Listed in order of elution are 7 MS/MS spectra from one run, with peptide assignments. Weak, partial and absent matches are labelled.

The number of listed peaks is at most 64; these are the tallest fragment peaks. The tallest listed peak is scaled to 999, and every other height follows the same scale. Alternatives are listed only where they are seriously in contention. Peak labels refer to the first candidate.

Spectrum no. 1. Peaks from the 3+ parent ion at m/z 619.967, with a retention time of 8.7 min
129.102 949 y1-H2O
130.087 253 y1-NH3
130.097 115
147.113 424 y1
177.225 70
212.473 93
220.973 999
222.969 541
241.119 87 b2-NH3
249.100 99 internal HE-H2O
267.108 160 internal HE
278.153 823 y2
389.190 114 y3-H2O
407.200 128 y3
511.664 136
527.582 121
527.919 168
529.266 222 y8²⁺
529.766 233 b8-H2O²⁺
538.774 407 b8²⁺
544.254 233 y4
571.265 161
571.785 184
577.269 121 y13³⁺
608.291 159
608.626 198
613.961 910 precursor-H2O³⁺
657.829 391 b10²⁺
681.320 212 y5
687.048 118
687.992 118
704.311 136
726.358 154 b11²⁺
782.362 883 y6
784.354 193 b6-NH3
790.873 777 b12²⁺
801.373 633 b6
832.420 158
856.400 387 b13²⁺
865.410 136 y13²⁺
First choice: KEREEEFKTHHEMK (0.99)
Molecular formula: C79H124N24O26S

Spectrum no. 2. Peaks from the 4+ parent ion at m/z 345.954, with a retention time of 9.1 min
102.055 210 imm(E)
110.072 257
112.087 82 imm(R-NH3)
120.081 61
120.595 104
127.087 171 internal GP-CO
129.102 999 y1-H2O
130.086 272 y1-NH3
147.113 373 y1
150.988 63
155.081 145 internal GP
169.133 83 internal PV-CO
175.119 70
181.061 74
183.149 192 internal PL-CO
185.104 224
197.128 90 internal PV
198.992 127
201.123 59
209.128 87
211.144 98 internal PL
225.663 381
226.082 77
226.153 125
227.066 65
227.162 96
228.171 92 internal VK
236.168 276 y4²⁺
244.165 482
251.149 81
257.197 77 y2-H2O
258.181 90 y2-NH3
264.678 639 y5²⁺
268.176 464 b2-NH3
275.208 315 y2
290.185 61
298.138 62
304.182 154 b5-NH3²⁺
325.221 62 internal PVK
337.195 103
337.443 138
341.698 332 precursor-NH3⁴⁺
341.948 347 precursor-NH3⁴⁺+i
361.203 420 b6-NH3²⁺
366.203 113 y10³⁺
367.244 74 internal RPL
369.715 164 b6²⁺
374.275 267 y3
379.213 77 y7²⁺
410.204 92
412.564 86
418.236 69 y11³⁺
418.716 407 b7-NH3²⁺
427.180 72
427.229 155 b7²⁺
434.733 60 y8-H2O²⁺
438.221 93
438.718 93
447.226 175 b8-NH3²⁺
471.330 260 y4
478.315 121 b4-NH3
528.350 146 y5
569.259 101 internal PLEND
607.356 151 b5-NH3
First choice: KRPLENDGPVKK (0.99)
Molecular formula: C60H105N19O18

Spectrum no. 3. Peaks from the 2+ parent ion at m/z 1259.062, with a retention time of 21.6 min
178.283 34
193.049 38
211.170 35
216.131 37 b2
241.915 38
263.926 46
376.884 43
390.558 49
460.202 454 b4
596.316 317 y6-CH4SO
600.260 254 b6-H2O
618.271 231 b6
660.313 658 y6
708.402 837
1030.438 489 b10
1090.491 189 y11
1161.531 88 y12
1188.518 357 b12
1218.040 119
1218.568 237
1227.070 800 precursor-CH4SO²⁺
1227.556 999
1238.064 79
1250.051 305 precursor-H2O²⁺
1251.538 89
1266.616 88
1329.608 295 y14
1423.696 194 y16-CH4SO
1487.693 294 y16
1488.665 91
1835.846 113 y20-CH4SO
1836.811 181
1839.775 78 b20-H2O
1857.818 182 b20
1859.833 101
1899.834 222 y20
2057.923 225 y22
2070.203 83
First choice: KSEDGTPAEDGTPAATGGSQPPSM[Oxidation]GR (0.90)
Molecular formula: C100H161N31O43S

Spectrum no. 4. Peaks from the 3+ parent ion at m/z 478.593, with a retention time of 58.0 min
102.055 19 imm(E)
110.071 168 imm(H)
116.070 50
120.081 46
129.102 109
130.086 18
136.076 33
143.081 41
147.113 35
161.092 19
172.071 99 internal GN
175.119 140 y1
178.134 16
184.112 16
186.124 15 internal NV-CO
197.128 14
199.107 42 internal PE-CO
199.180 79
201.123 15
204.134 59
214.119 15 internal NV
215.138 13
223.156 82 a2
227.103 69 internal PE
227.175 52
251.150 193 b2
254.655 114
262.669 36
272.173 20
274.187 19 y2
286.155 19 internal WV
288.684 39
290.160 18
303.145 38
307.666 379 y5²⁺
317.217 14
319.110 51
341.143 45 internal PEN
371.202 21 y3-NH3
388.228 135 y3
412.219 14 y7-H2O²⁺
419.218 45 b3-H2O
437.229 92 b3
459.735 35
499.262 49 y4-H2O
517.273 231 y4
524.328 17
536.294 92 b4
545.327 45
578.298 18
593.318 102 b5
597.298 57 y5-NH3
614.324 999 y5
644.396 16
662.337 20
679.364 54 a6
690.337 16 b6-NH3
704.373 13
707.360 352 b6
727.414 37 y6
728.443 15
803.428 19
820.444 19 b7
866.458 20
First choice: HLWVGNLPENVR (0.99)
Molecular formula: C65H100N20O17

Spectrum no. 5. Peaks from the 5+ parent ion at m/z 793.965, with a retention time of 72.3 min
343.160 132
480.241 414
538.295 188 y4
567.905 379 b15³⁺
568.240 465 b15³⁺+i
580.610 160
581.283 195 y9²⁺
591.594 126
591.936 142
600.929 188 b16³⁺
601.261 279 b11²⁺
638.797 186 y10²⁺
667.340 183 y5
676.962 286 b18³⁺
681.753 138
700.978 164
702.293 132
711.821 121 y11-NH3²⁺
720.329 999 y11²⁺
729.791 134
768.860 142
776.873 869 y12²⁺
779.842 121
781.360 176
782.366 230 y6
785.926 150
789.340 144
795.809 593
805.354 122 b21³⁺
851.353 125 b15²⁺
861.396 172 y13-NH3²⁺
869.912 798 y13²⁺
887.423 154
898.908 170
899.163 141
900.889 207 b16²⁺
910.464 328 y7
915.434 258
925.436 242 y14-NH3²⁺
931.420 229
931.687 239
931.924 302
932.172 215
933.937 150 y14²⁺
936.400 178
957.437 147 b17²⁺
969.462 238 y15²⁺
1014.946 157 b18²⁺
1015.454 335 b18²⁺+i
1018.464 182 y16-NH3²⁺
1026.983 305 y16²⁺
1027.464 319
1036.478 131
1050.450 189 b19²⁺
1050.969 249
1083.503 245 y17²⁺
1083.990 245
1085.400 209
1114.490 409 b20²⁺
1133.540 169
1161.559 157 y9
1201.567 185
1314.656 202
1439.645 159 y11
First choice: SGVMSEKDHMVTM[Oxidation]HDVLDAQWLYDNHKDESYLR (0.40) / SGVMSEKDHM[Oxidation]VTMHDVLDAQWLYDNHKDESYLR (0.25) / SGVM[Oxidation]SEKDHMVTMHDVLDAQWLYDNHKDESYLR (0.20)

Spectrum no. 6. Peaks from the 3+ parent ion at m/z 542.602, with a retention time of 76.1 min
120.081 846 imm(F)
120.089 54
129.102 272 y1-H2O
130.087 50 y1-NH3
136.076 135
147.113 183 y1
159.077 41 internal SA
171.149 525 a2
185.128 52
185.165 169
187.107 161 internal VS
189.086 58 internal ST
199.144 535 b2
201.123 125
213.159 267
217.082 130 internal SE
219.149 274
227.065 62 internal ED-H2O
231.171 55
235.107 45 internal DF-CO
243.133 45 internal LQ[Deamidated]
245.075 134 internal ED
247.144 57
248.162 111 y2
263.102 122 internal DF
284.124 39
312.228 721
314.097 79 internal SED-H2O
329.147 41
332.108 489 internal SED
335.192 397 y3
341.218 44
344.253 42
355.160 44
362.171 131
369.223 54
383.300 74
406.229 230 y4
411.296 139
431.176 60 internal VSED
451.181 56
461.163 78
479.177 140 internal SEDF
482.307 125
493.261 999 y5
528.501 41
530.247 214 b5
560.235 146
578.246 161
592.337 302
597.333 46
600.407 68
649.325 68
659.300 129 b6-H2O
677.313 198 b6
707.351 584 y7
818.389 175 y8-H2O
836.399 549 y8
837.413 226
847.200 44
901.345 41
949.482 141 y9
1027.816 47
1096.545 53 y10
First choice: VVSEDFLQ[Deamidated]DVSASTK (0.99)
Molecular formula: C70H112N16O28

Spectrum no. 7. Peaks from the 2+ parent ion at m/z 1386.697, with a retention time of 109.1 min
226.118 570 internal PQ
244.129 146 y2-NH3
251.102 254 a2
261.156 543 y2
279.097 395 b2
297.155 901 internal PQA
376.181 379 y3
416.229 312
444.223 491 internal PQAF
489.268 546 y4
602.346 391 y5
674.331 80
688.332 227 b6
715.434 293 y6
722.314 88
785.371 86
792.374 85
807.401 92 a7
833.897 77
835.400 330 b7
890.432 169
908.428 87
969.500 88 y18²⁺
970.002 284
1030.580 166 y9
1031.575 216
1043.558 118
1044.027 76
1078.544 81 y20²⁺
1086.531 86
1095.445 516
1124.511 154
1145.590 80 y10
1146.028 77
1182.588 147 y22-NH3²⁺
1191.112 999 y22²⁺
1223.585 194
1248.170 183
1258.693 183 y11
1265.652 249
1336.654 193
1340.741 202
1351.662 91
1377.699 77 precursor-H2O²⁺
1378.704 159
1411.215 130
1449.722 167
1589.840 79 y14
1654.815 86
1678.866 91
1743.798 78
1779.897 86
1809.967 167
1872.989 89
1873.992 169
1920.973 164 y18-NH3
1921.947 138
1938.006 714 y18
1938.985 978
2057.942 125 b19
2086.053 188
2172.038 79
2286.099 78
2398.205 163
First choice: DYIPQAFPGGHSMILDSEVLLIDNK (0.99)
Molecular formula: C125H194N30O39S

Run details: Taxonomy: Homo sapiens. Experimental condition: method: label-free. Proteins were subjected to digestion with trypsin. The technique used to fragment the peptides was HCD.